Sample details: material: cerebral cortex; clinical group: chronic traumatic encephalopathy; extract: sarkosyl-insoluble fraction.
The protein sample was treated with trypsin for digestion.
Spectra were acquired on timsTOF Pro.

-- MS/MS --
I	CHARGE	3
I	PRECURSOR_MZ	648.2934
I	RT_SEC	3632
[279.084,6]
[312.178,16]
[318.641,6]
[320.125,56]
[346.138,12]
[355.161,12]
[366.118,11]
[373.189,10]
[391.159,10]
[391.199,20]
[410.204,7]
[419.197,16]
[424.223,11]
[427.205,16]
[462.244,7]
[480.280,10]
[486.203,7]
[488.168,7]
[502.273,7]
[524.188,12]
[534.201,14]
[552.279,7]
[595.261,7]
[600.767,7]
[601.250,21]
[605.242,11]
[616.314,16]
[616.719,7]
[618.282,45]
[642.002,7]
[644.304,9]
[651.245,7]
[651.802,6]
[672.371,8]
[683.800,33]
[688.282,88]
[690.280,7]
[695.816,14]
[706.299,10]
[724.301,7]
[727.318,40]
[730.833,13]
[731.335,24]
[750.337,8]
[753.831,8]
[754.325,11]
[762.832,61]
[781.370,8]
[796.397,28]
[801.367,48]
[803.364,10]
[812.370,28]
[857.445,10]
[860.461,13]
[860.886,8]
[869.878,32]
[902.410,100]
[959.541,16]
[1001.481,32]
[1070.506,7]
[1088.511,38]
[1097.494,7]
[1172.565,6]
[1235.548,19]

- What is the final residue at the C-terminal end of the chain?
  Arginine (R).

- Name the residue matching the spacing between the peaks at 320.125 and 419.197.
  The match is valine (V): gap 99.072, residue mass 99.068.

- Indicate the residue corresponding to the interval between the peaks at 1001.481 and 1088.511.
  A difference of 87.030 is observed; it matches serine (S), residue mass 87.032.

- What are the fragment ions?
  312.178 is y2 +HR, 427.205 is y3 +D, 601.250 is y4 +C(pam), 688.282 is y5 +S, 801.367 is y6 +L, 902.410 is y7 +T, 1001.481 is y8 +V, 1088.511 is y9 +S, 1235.548 is y10 +M(ox), 618.282 is y10^2, 683.800 is y11^2 +M, 727.318 is y12^2 +S, 762.832 is y13^2 +A, 812.370 is y14^2 +V, 869.878 is y15^2 +D, 320.125 is b3 +GFD, 419.197 is b4 +V, 1070.506 is y9-H2O, 651.802 is y11-CH4SO^2, 730.833 is y13-CH4SO^2, 753.831 is y13-H2O^2, 754.325 is y13-NH3^2, 803.364 is y14-H2O^2, 860.886 is y15-H2O^2, 690.280 is b7-H2O, 391.199 is a4, 279.084 is MM(ox) internal

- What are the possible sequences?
  GFDVASMM(ox)SVTLSC(pam)DHR
How sure: 98%